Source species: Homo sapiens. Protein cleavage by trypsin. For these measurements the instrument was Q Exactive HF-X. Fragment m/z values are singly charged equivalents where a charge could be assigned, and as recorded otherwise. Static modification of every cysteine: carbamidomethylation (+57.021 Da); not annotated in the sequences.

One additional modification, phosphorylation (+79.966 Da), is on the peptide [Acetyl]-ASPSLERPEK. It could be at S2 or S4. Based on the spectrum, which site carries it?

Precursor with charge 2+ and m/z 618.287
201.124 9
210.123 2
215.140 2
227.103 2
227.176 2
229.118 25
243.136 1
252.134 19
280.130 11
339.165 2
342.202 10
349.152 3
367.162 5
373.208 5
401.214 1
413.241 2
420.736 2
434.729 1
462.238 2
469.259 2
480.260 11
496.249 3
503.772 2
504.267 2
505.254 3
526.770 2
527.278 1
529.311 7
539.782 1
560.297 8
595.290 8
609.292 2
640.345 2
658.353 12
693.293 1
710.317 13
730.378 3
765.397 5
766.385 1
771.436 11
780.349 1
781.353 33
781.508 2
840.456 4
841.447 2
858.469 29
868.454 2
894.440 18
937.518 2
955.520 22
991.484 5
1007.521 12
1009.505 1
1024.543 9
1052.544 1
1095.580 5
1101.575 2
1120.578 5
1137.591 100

Site assignment: S2 ([Acetyl]-AS[Phospho]PSLERPEK). There is a fit between y(7) at 858.469 and y(8) at 955.520 and S2, and none between y(7) at 858.469 and y(8) at 955.520 and S4.

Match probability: 99%
Identified fragments:
y(7) 858.469
y(8) 955.520
y(5) 658.353
y(6) 771.436
b(3)-H3PO4 280.130
y(9)-H3PO4 1024.543
y(4) 529.311
b(4)-H3PO4 367.162
b(9)-H3PO4 991.484
y(3) 373.208
y(7)-H2O 840.456
b(9)-H3PO4²⁺ 496.249
y(7)-NH3 841.447
y(5)-H2O 640.345
y(8)-H2O²⁺ 469.259
y(7)-H2O²⁺ 420.736
y(8)-H2O 937.518